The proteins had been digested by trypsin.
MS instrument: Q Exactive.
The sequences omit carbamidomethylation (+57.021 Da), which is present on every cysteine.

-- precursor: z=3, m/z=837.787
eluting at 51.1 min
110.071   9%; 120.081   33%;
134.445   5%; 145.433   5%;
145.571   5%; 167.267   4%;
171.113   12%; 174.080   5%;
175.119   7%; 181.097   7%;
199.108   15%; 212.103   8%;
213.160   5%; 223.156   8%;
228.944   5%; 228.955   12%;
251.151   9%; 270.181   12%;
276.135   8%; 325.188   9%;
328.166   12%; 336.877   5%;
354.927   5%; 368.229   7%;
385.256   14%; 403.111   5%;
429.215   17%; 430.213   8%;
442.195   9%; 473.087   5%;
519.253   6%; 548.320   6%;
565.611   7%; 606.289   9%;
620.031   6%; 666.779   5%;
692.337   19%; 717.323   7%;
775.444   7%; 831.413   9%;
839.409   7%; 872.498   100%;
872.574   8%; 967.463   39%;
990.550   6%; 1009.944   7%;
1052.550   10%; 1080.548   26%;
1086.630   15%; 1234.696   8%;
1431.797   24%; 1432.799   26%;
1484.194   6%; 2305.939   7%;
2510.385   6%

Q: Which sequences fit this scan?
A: HLPSQEFQIPTFTIPNLYPLR, probability 0.99

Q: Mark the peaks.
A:
- y1, 175.119
- y3, 385.256
- y4, 548.320
- y6, 775.444
- y7, 872.498
- y9, 1086.630
- y12, 1431.797
- b2, 251.151
- b6, 692.337
- b7, 839.409
- b8, 967.463
- b9, 1080.548
- y3-NH3, 368.229
- a2, 223.156
- a9, 1052.550
- internal PT-CO, 171.113
- internal PT-H2O, 181.097
- internal PT, 199.108
- internal PN, 212.103
- internal FQ, 276.135
- internal IPN, 325.188
- internal PSQE, 442.195
- internal PSQEFQ, 717.323
- Imm-H, 110.071
- Imm-F, 120.081
- y12 iso1, 1432.799

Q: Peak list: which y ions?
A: y1, y3, y4, y6, y7, y9 and y12.

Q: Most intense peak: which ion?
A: For m/z 872.498, the assignment is y7: the last 7 residues (PNLYPLR), charge 1+.